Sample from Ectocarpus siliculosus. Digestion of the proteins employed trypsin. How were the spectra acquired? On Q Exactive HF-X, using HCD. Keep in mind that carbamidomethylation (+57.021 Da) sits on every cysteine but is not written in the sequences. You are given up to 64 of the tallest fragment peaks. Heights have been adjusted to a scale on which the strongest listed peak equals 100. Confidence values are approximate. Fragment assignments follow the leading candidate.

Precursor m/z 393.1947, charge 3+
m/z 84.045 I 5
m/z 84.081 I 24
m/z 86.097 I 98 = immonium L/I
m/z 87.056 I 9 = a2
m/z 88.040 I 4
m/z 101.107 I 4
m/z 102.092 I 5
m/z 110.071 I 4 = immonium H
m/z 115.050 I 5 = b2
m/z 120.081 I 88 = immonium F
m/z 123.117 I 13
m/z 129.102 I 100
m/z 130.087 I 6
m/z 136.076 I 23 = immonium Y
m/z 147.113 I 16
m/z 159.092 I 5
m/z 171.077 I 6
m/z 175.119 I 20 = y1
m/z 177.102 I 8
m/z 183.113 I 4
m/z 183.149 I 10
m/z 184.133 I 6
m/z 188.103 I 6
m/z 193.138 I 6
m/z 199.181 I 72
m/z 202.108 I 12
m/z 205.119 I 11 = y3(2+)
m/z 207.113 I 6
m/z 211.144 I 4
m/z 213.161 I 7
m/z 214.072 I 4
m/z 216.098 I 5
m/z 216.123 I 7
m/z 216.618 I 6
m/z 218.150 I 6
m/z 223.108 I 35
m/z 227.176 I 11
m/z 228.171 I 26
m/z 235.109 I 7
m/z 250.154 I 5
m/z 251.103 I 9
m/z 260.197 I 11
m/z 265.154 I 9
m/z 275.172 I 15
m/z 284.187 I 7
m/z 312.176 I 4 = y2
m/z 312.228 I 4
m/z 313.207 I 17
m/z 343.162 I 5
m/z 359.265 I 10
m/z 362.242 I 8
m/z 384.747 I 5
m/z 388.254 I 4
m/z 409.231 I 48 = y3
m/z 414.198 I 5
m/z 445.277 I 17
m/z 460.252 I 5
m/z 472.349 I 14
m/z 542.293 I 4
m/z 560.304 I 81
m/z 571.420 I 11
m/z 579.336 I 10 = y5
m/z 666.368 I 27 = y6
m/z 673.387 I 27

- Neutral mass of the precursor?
  1176.562 Da. Working: subtract the proton mass 1.00728 from the m/z, then multiply by 3.

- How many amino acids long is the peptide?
  The peptide is 11 residues long.

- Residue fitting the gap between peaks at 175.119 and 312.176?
  A residue mass of 137.059, that of histidine (H), matches the observed gap of 137.057.

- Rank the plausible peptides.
  GGFSYSGIPHR 95%

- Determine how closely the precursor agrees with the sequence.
  From the calculated m/z, 393.1965, an error of -4.5 ppm follows.

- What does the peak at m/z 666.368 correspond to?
  The peak at m/z 666.368 belongs to y6, i.e. the last 6 residues (SGIPHR), charge 1+.